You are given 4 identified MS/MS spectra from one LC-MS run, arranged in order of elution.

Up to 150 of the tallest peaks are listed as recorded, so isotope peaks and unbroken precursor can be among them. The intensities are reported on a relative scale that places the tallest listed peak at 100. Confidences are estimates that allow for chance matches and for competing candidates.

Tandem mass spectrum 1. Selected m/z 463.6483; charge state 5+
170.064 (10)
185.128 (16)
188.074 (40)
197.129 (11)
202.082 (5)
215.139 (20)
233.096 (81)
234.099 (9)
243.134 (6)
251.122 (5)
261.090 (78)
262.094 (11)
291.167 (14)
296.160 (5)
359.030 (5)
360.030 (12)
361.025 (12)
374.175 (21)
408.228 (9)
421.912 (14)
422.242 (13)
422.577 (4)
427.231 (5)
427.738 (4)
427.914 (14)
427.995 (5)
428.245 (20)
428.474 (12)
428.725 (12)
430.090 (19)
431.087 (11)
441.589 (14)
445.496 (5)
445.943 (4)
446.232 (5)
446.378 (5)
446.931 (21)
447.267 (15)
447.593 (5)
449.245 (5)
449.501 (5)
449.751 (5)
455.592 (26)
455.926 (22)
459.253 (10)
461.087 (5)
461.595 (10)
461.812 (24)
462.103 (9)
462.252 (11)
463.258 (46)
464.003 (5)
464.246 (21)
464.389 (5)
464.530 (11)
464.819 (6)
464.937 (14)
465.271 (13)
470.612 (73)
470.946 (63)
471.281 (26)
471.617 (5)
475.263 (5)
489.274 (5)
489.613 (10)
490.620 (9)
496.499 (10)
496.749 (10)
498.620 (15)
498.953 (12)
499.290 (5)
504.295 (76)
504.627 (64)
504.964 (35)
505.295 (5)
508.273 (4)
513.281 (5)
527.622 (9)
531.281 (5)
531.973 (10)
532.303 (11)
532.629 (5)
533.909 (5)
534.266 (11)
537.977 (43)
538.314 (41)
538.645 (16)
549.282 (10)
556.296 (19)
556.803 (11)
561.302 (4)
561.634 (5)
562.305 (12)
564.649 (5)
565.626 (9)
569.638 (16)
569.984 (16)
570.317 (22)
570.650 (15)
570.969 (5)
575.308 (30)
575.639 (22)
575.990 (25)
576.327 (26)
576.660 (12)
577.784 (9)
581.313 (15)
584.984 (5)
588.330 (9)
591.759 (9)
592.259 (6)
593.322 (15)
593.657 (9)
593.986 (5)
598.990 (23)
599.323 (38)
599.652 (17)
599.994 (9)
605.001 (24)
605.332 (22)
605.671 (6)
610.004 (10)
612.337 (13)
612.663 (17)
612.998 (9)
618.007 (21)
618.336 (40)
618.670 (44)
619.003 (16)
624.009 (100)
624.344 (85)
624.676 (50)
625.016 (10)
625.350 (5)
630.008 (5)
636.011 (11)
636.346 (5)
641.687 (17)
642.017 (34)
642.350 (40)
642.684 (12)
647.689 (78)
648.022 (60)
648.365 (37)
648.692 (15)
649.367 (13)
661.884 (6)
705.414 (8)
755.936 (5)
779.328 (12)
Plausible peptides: {"MELAGSNTTASSPARARGRPRK": 0.90}
Ions assigned: 233.096 (a(2)) | 234.099 (a(2) isotope) | 261.090 (b(2)) | 262.094 (b(2) isotope) | 374.175 (b(3)) | 446.931 (y(12)^3) | 447.267 (y(12)^3 isotope) | 470.612 (y(13)^3) | 470.946 (y(13)^3 isotope) | 471.281 (y(13)^3 2nd isotope) | 471.617 (y(13)^3 3rd isotope) | 504.295 (y(14)^3) | 504.627 (y(14)^3 isotope) | 504.964 (y(14)^3 2nd isotope) | 505.295 (y(14)^3 3rd isotope) | 537.977 (y(15)^3) | 538.314 (y(15)^3 isotope) | 538.645 (y(15)^3 2nd isotope) | 575.990 (y(16)^3) | 576.327 (y(16)^3 isotope) | 576.660 (y(16)^3 2nd isotope) | 605.001 (y(17)^3) | 605.332 (y(17)^3 isotope) | 605.671 (y(17)^3 2nd isotope) | 624.009 (y(18)^3) | 624.344 (y(18)^3 isotope) | 624.676 (y(18)^3 2nd isotope) | 625.016 (y(18)^3 3rd isotope) | 647.689 (y(19)^3) | 648.022 (y(19)^3 isotope) | 705.414 (y(13)^2) | 755.936 (y(14)^2)

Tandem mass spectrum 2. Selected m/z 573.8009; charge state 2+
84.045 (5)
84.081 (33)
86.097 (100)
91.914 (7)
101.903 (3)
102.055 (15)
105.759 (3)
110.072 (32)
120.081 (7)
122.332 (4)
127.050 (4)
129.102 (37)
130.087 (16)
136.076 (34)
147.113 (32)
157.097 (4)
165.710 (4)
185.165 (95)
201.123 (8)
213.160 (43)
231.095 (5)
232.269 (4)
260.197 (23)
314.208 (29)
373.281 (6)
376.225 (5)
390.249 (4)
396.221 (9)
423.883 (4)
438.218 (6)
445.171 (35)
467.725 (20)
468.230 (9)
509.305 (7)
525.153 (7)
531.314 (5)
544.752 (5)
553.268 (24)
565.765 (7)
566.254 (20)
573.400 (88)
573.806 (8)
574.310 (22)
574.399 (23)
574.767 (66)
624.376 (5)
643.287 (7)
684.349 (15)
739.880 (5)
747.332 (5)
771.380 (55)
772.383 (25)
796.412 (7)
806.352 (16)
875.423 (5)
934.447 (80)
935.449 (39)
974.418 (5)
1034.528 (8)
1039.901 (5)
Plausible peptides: {"IVYSMYSRK": 0.98}
Ions assigned: 84.081 (imm(K-NH3)) | 86.097 (imm(L/I)) | 129.102 (y(1)-H2O) | 130.087 (y(1)-NH3) | 136.076 (imm(Y)) | 147.113 (y(1)) | 185.165 (a(2)) | 213.160 (b(2)) | 376.225 (b(3)) | 390.249 (y(3)) | 467.725 (y(7)^2) | 468.230 (y(7)^2 isotope) | 573.806 (parent^2) | 684.349 (y(5)) | 771.380 (y(6)) | 772.383 (y(6) isotope) | 934.447 (y(7)) | 935.449 (y(7) isotope)

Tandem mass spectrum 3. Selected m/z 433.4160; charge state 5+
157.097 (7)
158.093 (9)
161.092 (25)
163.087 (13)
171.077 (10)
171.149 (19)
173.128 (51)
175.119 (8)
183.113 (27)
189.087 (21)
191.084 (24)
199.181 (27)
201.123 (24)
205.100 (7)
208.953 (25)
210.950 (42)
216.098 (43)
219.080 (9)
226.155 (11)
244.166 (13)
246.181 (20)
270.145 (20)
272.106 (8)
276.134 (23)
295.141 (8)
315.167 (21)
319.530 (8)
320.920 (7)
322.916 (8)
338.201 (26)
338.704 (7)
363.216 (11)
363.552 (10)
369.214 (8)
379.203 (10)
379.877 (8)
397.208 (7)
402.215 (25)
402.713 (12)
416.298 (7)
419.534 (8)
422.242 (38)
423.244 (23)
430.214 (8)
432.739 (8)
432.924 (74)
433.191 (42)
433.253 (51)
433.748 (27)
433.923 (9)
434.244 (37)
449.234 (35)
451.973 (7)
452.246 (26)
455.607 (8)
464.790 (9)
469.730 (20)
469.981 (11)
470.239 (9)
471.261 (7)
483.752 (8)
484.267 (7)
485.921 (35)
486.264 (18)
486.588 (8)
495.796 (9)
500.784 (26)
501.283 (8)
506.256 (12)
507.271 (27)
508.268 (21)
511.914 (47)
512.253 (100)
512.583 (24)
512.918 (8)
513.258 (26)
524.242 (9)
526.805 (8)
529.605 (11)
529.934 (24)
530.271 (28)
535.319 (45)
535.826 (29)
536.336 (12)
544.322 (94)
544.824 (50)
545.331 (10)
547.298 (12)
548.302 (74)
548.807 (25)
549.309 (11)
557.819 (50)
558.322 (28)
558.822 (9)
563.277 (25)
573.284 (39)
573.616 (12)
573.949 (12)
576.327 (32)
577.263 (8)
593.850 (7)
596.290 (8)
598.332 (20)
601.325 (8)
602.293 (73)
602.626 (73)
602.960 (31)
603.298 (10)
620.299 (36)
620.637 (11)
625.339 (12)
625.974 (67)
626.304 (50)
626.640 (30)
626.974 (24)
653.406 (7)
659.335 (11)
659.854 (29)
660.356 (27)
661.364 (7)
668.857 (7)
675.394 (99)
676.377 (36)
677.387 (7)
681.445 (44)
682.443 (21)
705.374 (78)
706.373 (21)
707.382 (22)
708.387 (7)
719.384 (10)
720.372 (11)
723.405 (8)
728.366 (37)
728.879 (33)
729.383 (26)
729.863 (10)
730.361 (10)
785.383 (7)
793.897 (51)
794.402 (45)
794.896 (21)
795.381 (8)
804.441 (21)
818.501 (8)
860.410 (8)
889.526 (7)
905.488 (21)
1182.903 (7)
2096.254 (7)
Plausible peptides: {"STVASMMHRQETVEC(cam)LRK": 0.99}
Ions assigned: 161.092 (a(2)) | 171.077 (b(2)-H2O) | 189.087 (b(2)) | 270.145 (b(3)-H2O) | 416.298 (y(3)) | 485.921 (y(11)^3) | 529.605 (y(12)^3) | 558.322 (y(4)-H2O) | 573.284 (y(13)^3) | 573.616 (y(13)^3 isotope) | 573.949 (y(13)^3 2nd isotope) | 576.327 (y(4)) | 577.263 (b(6)) | 602.293 (y(14)^3) | 602.626 (y(14)^3 isotope) | 602.960 (y(14)^3 2nd isotope) | 603.298 (y(14)^3 3rd isotope) | 625.974 (y(15)^3) | 626.304 (y(15)^3 isotope) | 626.640 (y(15)^3 2nd isotope) | 626.974 (y(15)^3 3rd isotope) | 659.854 (y(10)^2) | 660.356 (y(10)^2 isotope) | 705.374 (y(5)) | 706.373 (y(5) isotope) | 719.384 (y(11)-H2O^2) | 728.366 (y(11)^2) | 785.383 (y(12)-NH3^2) | 793.897 (y(12)^2) | 794.402 (y(12)^2 isotope) | 804.441 (y(6)) | 905.488 (y(7))

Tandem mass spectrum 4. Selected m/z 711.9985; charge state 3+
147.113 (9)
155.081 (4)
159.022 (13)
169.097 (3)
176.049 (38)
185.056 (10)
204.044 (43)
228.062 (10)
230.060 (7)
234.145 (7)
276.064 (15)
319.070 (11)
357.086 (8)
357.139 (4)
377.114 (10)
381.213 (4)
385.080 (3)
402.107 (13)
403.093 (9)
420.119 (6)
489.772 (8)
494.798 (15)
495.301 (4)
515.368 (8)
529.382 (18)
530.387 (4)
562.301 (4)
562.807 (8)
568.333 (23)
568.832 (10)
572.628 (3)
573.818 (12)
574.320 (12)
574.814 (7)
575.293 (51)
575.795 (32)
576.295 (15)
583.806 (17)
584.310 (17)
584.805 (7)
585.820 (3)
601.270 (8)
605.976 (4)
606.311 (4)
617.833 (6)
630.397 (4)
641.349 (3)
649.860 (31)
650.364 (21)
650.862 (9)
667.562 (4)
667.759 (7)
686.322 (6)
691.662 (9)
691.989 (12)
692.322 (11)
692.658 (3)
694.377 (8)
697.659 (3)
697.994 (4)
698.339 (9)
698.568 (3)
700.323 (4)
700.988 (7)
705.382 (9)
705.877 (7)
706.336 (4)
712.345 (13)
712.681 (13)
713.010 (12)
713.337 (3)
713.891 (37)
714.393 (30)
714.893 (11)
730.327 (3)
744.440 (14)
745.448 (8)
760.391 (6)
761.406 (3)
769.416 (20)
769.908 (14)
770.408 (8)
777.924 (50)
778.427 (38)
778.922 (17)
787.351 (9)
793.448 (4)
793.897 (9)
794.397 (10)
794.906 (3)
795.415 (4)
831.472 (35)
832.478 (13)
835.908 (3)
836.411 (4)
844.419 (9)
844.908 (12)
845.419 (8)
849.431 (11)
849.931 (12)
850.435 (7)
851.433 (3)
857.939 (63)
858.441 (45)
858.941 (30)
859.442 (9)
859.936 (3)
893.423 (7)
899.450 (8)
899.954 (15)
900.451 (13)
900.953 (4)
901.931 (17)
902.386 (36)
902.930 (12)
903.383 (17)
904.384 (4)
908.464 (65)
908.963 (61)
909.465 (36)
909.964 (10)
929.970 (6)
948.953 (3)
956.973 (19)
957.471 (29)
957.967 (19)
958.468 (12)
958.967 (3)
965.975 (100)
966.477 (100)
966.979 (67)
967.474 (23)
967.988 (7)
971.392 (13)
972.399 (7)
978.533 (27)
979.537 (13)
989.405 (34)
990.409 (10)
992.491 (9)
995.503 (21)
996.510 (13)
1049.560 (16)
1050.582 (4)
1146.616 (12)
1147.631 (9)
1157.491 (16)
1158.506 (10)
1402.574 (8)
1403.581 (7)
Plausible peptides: {"(carb)-C(cam)DTC(cam)QQYFSRTDRLLK": 0.99}
Ions assigned: 147.113 (y(1)) | 176.049 (a(1)) | 204.044 (b(1)) | 319.070 (b(2)) | 377.114 (internal DTC(cam)) | 402.107 (b(3)-H2O) | 420.119 (b(3)) | 494.798 (y(8)^2) | 495.301 (y(8)^2 isotope) | 529.382 (y(4)) | 530.387 (y(4) isotope) | 568.333 (y(9)^2) | 568.832 (y(9)^2 isotope) | 605.976 (y(14)^3) | 606.311 (y(14)^3 isotope) | 641.349 (y(10)-NH3^2) | 649.860 (y(10)^2) | 650.364 (y(10)^2 isotope) | 650.862 (y(10)^2 2nd isotope) | 705.382 (y(11)-NH3^2) | 705.877 (y(11)-NH3^2 isotope) | 713.891 (y(11)^2) | 714.393 (y(11)^2 isotope) | 714.893 (y(11)^2 2nd isotope) | 769.416 (y(12)-NH3^2) | 777.924 (y(12)^2) | 778.427 (y(12)^2 isotope) | 778.922 (y(12)^2 2nd isotope) | 849.431 (y(13)-NH3^2) | 849.931 (y(13)-NH3^2 isotope) | 850.435 (y(13)-NH3^2 2nd isotope) | 857.939 (y(13)^2) | 858.441 (y(13)^2 isotope) | 858.941 (y(13)^2 2nd isotope) | 859.442 (y(13)^2 3rd isotope) | 899.450 (y(14)-H2O^2) | 899.954 (y(14)-NH3^2) | 900.451 (y(14)-NH3^2 isotope) | 900.953 (y(14)-NH3^2 2nd isotope) | 908.464 (y(14)^2) | 908.963 (y(14)^2 isotope) | 909.465 (y(14)^2 2nd isotope) | 909.964 (y(14)^2 3rd isotope) | 956.973 (y(15)-H2O^2) | 957.471 (y(15)-NH3^2) | 957.967 (y(15)-NH3^2 isotope) | 958.468 (y(15)-NH3^2 2nd isotope) | 958.967 (y(15)-NH3^2 3rd isotope) | 965.975 (y(15)^2) | 966.477 (y(15)^2 isotope) | 966.979 (y(15)^2 2nd isotope) | 967.474 (y(15)^2 3rd isotope)

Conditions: The origin of the sample is Homo sapiens. Sample details: strain: U2OS; treatment: hydroxyurea; time: 2 h; extract: His10-SUMO-2 conjugate purification (denaturing). The enzyme used for digestion was trypsin. Peptides were fragmented with HCD.